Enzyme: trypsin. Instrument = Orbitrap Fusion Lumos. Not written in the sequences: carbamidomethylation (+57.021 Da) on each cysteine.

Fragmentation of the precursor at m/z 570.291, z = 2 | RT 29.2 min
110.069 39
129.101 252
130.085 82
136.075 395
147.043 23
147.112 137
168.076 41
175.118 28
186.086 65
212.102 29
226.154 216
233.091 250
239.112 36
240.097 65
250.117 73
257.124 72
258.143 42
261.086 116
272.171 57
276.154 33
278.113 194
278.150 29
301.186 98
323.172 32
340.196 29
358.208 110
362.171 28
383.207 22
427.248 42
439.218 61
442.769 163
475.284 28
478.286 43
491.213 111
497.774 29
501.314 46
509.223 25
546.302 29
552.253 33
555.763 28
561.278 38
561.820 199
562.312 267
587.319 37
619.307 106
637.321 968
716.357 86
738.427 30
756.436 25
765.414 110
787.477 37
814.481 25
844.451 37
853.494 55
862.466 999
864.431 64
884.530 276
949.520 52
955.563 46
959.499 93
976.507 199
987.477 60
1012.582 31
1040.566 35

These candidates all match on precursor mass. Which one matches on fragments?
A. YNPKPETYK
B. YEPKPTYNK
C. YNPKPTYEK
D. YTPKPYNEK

C, YNPKPTYEK. Matched b and y fragment ions: 7 for A, 3 for B, 10 for C and 6 for D.

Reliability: 99%
Peak annotations: 129.101 -> y1-18, 130.085 -> y1-17, 136.075 -> Imm-Y, 147.112 -> y1, 212.102 -> int. NP, 226.154 -> int. PK, 250.117 -> a2, 258.143 -> y2-18, 261.086 -> b2-17, 276.154 -> y2, 278.113 -> b2, 340.196 -> int. NPK, 362.171 -> int. PTY, 383.207 -> y6(2+), 439.218 -> y3, 491.213 -> int. PTYE, 561.278 -> precursor-18(2+), 587.319 -> int. PKPTY, 619.307 -> y5-18, 637.321 -> y5, 716.357 -> int. PKPTYE, 765.414 -> y6, 844.451 -> y7-18, 862.466 -> y7, 864.431 -> b7, 976.507 -> y8